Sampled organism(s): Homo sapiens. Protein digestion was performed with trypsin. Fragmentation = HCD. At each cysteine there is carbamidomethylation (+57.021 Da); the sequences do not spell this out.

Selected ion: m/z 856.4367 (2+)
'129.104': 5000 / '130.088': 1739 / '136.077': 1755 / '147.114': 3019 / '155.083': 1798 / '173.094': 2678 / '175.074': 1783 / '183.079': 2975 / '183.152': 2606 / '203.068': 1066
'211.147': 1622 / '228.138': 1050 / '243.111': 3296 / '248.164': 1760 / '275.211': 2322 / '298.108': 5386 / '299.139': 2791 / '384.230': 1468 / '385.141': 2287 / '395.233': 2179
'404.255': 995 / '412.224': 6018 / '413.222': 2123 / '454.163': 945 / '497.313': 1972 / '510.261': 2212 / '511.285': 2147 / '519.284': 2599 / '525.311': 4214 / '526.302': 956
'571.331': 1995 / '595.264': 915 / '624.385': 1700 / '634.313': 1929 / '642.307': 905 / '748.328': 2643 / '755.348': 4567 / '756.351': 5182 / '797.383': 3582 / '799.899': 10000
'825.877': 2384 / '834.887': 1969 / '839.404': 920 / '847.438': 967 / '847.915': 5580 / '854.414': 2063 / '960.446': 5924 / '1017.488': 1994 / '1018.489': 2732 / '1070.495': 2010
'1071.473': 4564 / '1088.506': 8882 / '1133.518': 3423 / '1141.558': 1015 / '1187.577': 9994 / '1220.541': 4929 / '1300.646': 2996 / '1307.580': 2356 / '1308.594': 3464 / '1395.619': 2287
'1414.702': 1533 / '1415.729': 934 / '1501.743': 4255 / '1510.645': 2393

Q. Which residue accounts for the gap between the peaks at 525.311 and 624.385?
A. It works out to 99.074, which fits valine (V) (residue mass 99.068).

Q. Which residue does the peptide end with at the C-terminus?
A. Lysine [K].

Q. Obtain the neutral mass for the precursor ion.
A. 1710.859 Da, calculated as (m/z − 1.00728) × 2.

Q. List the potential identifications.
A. LPSNLVQYYDDEKK
Est. probability: 99%

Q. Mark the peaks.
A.
y1-H2O: 129.104
y1-NH3: 130.088
Imm-Y: 136.077
y1: 147.114
a2: 183.152
b2: 211.147
int(NL): 228.138
y2: 275.211
int(PSN): 299.139
a4: 384.230
y3: 404.255
b4: 412.224
a5: 497.313
y4: 519.284
b5: 525.311
b6: 624.385
y5: 634.313
y6: 797.383
y13++: 799.899
p-H2O++: 847.438
y7: 960.446
y8-H2O: 1070.495
y8-NH3: 1071.473
y8: 1088.506
y9: 1187.577
y10: 1300.646
y11: 1414.702
y12: 1501.743

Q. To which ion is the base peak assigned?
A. The identity of the m/z 799.899 peak is y13++: the last 13 residues (PSNLVQYYDDEKK), charge 2+.

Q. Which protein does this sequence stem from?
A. Kelch-like protein 14 (KLHL14, Q9P2G3), residues 337 to 350.

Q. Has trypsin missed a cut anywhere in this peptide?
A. The chain stayed uncut after K13, which makes 1.